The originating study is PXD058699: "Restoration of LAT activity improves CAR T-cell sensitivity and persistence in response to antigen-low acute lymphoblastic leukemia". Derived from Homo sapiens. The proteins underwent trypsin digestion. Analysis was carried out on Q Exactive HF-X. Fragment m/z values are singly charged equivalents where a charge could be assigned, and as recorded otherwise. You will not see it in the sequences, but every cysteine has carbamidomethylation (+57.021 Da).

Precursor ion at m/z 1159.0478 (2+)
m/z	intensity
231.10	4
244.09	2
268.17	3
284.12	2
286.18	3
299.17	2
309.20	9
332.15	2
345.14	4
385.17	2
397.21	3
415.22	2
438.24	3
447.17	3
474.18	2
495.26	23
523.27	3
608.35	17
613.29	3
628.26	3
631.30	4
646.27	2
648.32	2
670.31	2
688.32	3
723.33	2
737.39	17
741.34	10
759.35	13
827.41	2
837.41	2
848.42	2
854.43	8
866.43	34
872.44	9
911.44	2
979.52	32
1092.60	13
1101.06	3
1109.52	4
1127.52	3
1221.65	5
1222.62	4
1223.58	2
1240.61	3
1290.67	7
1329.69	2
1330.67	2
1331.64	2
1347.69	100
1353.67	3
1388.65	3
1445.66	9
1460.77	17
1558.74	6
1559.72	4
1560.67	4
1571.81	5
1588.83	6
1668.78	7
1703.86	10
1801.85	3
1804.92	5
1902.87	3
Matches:
  IATETDQIGS[Phospho]EIIEELGEQR[Label:13C(6)] (0.99)
Modified residues: phosphorylation on S10 and a heavy SILAC label on R20
Molecular formula: C87[13C]6H156N25O41P
Share of listed intensity explained: 86%
Bonds covered: 16 of 19
Species: Homo sapiens
Measured neutral mass: 2316.081 Da
Residues whose order the peaks leave open: I1-T3, Q19-R20
What each peak is: {"internal-TE": 231.10, "internal-DQ": 244.09, "b3-18": 268.17, "b3": 286.18, "internal-QIG": 299.17, "y2": 309.20, "internal-TET": 332.15, "internal-TDQ": 345.14, "b4-18": 397.21, "b4": 415.22, "y3": 438.24, "internal-TETD": 447.17, "internal-ETDQ": 474.18, "y4": 495.26, "y5": 608.35, "b6-18": 613.29, "b6": 631.30, "y12^2": 723.33, "y6": 737.39, "b7-18": 741.34, "b7": 759.35, "y7-18": 848.42, "b8-18": 854.43, "y7": 866.43, "b8": 872.44, "y8": 979.52, "y9": 1092.60, "b11-98": 1127.52, "y10": 1221.65, "b12-98": 1240.61, "y11-98": 1290.67, "y12-98": 1347.69, "y11": 1388.65, "y12": 1445.66, "y13-98": 1460.77, "y13": 1558.74, "y14-98": 1588.83, "y15-98": 1703.86, "y15": 1801.85, "y16-98": 1804.92, "y16": 1902.87}